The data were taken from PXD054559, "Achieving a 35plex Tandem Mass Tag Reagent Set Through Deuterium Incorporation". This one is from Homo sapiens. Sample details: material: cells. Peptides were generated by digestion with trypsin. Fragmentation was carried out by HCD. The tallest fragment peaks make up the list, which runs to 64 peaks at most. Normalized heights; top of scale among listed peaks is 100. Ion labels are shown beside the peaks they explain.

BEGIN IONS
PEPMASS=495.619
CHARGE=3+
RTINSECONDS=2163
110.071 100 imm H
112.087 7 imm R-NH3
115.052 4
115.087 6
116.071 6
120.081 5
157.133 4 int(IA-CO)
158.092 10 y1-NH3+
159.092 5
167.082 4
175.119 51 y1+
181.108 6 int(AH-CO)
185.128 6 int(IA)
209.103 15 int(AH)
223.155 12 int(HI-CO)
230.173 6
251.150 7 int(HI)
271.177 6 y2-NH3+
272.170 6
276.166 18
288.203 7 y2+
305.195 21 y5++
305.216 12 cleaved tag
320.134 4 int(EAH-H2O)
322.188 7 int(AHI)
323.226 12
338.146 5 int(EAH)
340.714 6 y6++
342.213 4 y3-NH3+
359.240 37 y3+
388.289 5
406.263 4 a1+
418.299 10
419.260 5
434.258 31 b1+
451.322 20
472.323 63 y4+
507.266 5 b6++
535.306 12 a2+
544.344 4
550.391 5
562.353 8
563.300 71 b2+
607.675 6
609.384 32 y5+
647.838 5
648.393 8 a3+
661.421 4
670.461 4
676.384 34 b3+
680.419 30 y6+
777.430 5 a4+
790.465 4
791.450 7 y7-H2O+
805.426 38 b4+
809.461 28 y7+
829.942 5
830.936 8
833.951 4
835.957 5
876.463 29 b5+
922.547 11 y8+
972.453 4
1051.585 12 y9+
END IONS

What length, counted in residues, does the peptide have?
10 residues in total.

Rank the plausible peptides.
[TMTpro]-EEIEAHIALR (high)

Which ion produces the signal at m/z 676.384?
The annotation at m/z 676.384 is b3+, which stands for the first 3 residues (EEI), charge 1+.